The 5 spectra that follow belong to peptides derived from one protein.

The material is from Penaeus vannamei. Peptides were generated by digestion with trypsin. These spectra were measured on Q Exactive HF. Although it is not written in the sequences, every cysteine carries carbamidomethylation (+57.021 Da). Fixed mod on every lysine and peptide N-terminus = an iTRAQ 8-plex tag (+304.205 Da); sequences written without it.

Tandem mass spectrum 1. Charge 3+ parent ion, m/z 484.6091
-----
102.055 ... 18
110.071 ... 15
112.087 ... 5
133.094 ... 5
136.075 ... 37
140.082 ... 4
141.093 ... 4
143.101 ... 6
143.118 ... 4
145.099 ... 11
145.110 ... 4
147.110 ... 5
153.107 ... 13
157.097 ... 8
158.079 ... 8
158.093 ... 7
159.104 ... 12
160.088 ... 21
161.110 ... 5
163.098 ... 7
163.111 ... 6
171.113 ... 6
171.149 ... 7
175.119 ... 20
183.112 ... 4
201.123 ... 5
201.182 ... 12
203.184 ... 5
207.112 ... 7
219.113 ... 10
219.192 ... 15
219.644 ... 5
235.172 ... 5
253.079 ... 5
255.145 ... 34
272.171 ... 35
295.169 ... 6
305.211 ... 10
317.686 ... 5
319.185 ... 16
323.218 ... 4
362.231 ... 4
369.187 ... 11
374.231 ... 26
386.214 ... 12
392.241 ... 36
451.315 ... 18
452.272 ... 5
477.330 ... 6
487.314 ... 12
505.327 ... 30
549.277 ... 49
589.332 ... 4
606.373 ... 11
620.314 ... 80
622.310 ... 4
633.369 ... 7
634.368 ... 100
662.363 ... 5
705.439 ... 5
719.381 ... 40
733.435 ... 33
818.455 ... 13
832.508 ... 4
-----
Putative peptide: SIEVVAYNPR (0.99)
Ions assigned:
- y1 +R, 175.119
- y2 +P, 272.171
- y3 +N, 386.214
- y4 +Y, 549.277
- y5 +A, 620.314
- y6 +V, 719.381
- y7 +V, 818.455
- b1 +S, 392.241
- b2 +I, 505.327
- b3 +E, 634.368
- b4 +V, 733.435
- b5 +V, 832.508
- y1-NH3, 158.093
- y2-NH3, 255.145
- y3-NH3, 369.187
- b2-H2O, 487.314
- a2, 477.330
- a3, 606.373
- a4, 705.439
- int. VA-CO, 143.118
- int. VA, 171.113
- imm. E, 102.055
- imm. R-NH3, 112.087
- imm. Y, 136.075
- tag ion, 305.211

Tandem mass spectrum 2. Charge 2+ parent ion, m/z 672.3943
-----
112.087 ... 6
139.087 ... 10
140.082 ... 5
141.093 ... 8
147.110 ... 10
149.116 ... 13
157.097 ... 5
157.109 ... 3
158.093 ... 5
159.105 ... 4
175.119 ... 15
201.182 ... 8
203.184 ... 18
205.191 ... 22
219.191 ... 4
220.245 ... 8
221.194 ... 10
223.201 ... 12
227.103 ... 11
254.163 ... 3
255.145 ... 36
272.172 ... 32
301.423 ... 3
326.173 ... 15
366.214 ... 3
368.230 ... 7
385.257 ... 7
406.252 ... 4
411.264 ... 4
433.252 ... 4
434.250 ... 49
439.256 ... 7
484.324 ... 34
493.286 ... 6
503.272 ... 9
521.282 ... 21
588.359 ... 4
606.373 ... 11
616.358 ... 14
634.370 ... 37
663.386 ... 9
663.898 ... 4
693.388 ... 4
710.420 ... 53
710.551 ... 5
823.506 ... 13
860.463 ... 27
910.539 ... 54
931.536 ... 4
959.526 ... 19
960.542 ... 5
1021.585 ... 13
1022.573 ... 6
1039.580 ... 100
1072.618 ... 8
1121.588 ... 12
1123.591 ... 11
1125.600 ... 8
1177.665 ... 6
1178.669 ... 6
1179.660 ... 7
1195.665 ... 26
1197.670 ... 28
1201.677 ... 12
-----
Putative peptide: ESLPEVIPR (0.99)
Ions assigned:
- y1 +R, 175.119
- y2 +P, 272.172
- y3 +I, 385.257
- y4 +V, 484.324
- y6 +PE, 710.420
- y7 +L, 823.506
- y8 +S, 910.539
- b1 +E, 434.250
- b2 +S, 521.282
- b3 +L, 634.370
- b5 +PE, 860.463
- b6 +V, 959.526
- b7 +I, 1072.618
- y1-H2O, 157.109
- y1-NH3, 158.093
- y2-H2O, 254.163
- y2-NH3, 255.145
- y3-NH3, 368.230
- y6-NH3, 693.388
- b2-H2O, 503.272
- b3-H2O, 616.358
- a2, 493.286
- a3, 606.373
- a6, 931.536
- precursor-H2O++, 663.386
- int. PE, 227.103
- int. PEV, 326.173
- int. LPEV, 439.256
- imm. R-NH3, 112.087

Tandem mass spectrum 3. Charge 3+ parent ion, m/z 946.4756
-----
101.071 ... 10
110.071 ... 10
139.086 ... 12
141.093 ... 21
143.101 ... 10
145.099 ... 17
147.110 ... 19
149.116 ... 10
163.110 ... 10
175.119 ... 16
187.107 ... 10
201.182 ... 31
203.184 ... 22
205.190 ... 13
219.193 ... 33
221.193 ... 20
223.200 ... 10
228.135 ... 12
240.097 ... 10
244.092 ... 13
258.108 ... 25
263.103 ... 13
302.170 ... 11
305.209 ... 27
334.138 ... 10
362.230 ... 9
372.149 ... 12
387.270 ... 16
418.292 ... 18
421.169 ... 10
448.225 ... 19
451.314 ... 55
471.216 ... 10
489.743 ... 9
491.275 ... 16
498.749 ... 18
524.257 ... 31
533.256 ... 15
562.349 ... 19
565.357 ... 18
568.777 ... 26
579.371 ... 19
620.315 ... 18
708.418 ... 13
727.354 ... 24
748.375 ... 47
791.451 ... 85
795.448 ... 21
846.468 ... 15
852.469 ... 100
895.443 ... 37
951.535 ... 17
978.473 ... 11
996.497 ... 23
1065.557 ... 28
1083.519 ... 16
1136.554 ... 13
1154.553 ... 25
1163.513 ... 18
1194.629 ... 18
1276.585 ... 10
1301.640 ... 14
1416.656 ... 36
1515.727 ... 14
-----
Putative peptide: GEEQFTSAFDVQENVGSEQK (0.99)
Ions assigned:
- y1 +K, 451.314
- y2 +Q, 579.371
- y3 +E, 708.418
- y4 +S, 795.448
- y5 +G, 852.469
- y6 +V, 951.535
- y8 +EN, 1194.629
- b1 +G, 362.230
- b2 +E, 491.275
- b3 +E, 620.315
- b4 +Q, 748.375
- b5 +F, 895.443
- b6 +T, 996.497
- b7 +S, 1083.519
- b8 +A, 1154.553
- b9 +F, 1301.640
- b10 +D, 1416.656
- b11 +V, 1515.727
- y2-NH3, 562.349
- b6-H2O, 978.473
- b8-H2O, 1136.554
- int. VQ, 228.135
- int. EQ-H2O, 240.097
- int. EN, 244.092
- int. EQ, 258.108
- int. FD, 263.103
- int. AFD, 334.138
- int. QEN, 372.149
- int. SAFD, 421.169
- int. VQEN, 471.216
- imm. Q, 101.071
- tag ion, 305.209

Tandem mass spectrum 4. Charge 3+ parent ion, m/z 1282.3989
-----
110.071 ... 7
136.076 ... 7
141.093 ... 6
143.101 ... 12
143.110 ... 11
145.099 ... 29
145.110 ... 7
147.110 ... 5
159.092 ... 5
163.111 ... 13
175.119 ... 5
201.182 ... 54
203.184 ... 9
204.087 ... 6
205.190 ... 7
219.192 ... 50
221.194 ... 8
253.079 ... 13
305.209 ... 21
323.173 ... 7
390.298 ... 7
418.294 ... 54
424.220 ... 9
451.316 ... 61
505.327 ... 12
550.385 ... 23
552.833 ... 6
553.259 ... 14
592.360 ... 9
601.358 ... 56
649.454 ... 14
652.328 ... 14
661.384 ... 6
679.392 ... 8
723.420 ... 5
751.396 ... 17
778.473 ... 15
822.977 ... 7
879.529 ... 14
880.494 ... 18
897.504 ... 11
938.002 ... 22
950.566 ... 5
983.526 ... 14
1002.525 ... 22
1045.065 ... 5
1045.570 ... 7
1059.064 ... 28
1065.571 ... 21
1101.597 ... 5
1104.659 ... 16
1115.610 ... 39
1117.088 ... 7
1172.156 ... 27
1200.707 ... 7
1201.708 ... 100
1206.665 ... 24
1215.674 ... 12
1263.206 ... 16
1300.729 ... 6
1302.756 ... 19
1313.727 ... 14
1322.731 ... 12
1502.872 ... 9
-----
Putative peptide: LSSSVTADFKDDELLLSLTPPQTEVVK (0.90)
Ions assigned:
- y1 +K, 451.316
- y2 +V, 550.385
- y3 +V, 649.454
- y7, 1104.659
- y7++, 552.833
- y8 +P, 1201.708
- y8++, 601.358
- y9 +T, 1302.756
- y11 +SL, 1502.872
- b1 +L, 418.294
- b2 +S, 505.327
- b3 +S, 592.360
- b4 +S, 679.392
- b5 +V, 778.473
- b8 +TAD, 1065.571
- b10++ +FK, 822.977
- b11++ +D, 880.494
- b12++ +D, 938.002
- b13++ +E, 1002.525
- b14++ +L, 1059.064
- b15++ +L, 1115.610
- b16++ +L, 1172.156
- b17++ +S, 1215.674
- b19++ +LT, 1322.731
- b4-H2O, 661.384
- b17-H2O++, 1206.665
- b18-H2O++, 1263.206
- b19-H2O++, 1313.727
- a1, 390.298
- int. PPQ, 323.173
- int. TPPQ, 424.220
- int. PPQTE, 553.259
- int. PPQTEV, 652.328

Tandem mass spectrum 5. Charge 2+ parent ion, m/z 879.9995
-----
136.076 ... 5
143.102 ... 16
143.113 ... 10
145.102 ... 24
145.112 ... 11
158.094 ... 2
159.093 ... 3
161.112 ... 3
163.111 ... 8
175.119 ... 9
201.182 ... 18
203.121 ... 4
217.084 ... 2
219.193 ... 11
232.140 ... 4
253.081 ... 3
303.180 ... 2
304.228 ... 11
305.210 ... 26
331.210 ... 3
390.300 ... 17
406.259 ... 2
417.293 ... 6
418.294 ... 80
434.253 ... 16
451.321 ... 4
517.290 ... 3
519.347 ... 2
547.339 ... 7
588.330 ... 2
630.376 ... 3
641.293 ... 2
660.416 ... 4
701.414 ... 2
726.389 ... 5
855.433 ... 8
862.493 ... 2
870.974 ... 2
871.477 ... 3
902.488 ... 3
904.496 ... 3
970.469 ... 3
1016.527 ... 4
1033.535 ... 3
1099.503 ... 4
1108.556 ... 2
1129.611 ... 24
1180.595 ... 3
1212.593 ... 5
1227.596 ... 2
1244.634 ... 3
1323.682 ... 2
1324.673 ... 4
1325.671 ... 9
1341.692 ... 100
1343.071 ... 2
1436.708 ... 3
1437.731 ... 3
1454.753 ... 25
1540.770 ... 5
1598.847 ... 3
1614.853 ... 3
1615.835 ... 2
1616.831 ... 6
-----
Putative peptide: IPDLNSNLAWVGR (0.99)
Ions assigned:
- y1 +R, 175.119
- y2 +G, 232.140
- y3 +V, 331.210
- y4 +W, 517.290
- y5 +A, 588.330
- y6 +L, 701.414
- y8 +SN, 902.488
- y9 +N, 1016.527
- y10 +L, 1129.611
- y11 +D, 1244.634
- y12 +P, 1341.692
- b1 +I, 418.294
- b3 +PD, 630.376
- y1-NH3, 158.094
- y11-NH3, 1227.596
- y12-H2O, 1323.682
- y12-NH3, 1324.673
- a1, 390.300
- precursor-H2O++, 870.974
- precursor-NH3++, 871.477
- int. PDLNSN, 641.293
- imm. W, 159.093
- tag ion, 305.210
Probably mixed in: ELLEDEFYIGAR (2+, m/z 879.96): y3 303.180, b2 547.339, y6 726.389, y7 855.433, b5 904.496, y8 970.469, b6 1033.535, y9 1099.503, y10 1212.593, y11 1325.671

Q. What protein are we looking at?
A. Uncharacterized protein (C7M84_009146, A0A3R7M492).

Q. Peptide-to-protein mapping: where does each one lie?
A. GEEQFTSAFDVQENVGSEQK (84-103), IPDLNSNLAWVGR (139-151), ESLPEVIPR (189-197), LSSSVTADFKDDELLLSLTPPQTEVVK (223-249), SIEVVAYNPR (250-259).

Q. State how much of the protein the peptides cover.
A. The covered part amounts to 79 of 386 residues (20%).